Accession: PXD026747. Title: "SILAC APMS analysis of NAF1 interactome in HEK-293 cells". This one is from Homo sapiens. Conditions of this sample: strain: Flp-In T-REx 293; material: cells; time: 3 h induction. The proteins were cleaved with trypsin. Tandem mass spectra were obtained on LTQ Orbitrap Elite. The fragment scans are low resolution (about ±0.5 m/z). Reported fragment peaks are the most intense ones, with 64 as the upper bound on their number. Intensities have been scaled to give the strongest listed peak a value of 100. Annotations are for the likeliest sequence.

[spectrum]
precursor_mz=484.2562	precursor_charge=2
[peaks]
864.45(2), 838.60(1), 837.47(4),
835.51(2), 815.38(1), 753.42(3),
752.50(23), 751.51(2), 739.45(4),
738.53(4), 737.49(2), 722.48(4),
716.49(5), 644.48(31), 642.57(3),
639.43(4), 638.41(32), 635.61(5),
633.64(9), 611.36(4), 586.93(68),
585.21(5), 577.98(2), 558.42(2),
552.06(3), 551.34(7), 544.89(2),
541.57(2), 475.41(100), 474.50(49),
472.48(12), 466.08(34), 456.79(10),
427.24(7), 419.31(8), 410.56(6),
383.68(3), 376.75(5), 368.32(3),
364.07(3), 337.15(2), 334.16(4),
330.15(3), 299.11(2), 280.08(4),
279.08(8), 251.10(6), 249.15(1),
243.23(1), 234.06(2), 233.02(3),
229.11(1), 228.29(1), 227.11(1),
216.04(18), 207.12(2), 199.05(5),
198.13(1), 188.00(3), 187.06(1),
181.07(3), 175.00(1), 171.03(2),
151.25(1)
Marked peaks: y1 = 181.07, y5 = 638.41, y6 = 752.50, b2 = 216.04, b3 = 330.15, y7-18 = 835.51, b2-17 = 199.05, a2 = 188.00, p-18^2 = 475.41, y5 13C = 639.43, y6 13C = 753.42
Best candidate: NTNPNFVR[Label:13C(6)] [very strong, 99%]
Mods: a heavy SILAC label on R8
Formula: C35[13C]6H64N14O13
Mass error: -0.0 ppm
Order taken from the database: N1-T2, P4-V7